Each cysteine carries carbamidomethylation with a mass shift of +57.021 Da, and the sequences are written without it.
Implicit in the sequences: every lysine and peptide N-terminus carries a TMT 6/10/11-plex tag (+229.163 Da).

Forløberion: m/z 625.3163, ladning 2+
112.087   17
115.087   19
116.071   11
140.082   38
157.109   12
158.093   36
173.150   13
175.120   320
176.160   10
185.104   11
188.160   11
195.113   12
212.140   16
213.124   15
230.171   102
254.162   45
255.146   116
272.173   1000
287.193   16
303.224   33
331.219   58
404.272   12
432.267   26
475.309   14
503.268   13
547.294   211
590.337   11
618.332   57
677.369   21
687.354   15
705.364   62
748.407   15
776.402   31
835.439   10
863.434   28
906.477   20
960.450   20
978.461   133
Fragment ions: imm R-NH3 112.087; y1-H2O 157.109; y1-NH3 158.093; y1 175.120; intact tag 230.171; y2-H2O 254.162; y2-NH3 255.146; y2 272.173; a1 303.224; b1 331.219; a2 404.272; b2 432.267; b3 547.294; a4 590.337; b4 618.332; a5 677.369; b5-H2O 687.354; b5 705.364; a6 748.407; b6 776.402; a7 835.439; b7 863.434; b8-H2O 960.450; b8 978.461
Peptide: TTN[Deamidated]ASASDPR
Confidence in the match: very high, 99%
Molecular formula: C47[13C]4H85N14[15N]O21; Calculated mass: 1248.6149 Da; Matched intensity: 92%; Bonds covered: 9 of 9; Protein: Cell surface hyaluronidase (Cemip2, Q5FWI3); Position in protein: 737-746; Species: Mus musculus; Precursor neutral mass: 1248.618 Da

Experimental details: This one is from Mus musculus. The sample: strain: C57BL/6J; material: pancreatic islets.